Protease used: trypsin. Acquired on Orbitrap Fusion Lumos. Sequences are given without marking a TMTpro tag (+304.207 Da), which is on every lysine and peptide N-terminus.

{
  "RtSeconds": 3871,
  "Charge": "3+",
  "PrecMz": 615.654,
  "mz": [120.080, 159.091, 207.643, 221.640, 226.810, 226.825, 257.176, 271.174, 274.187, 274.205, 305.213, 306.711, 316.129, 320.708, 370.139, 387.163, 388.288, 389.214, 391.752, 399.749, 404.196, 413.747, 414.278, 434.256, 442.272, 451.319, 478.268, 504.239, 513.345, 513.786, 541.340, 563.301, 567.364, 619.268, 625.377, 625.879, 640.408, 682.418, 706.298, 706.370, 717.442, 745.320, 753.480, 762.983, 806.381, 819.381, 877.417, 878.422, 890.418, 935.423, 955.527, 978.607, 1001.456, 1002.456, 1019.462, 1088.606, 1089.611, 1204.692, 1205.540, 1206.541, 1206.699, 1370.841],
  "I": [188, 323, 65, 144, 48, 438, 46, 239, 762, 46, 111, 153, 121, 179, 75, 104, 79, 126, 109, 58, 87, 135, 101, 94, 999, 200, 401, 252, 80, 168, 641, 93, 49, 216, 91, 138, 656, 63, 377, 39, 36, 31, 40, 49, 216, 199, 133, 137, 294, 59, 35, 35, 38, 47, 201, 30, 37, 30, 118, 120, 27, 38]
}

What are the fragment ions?
| m/z | ion |
|---|---|
| 274.19 | y2+ |
| 389.21 | y3+ |
| 504.24 | y4+ |
| 619.27 | y5+ |
| 706.30 | y6+ |
| 819.38 | y7+ |
| 890.42 | y8+ |
| 1019.46 | y9+ |
| 1205.54 | y10+ |
| 442.27 | b1+ |
| 221.64 | b1++ |
| 541.34 | b2+ |
| 271.17 | b2++ |
| 640.41 | b3+ |
| 320.71 | b3++ |
| 413.75 | b4++ |
| 955.53 | b5+ |
| 478.27 | b5++ |
| 513.79 | b6++ |
| 1001.46 | y9-H2O+ |
| 414.28 | a1+ |
| 513.35 | a2+ |
| 316.13 | internal WE |
| 387.16 | internal WEA |
| 159.09 | imm(W) |
| 305.21 | intact tag |
| 1002.46 | y9-H2O+ isotope |
| 1206.54 | y10+ isotope |

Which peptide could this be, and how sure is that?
{"HVVWEALSN[Deamidated]DDVR": "99%"}

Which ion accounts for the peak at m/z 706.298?
m/z 706.298 represents y6+, namely the last 6 residues (SNDDVR), charge 1+.

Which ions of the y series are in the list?
y2, y3, y4, y5, y6, y7, y8, y9 and y10.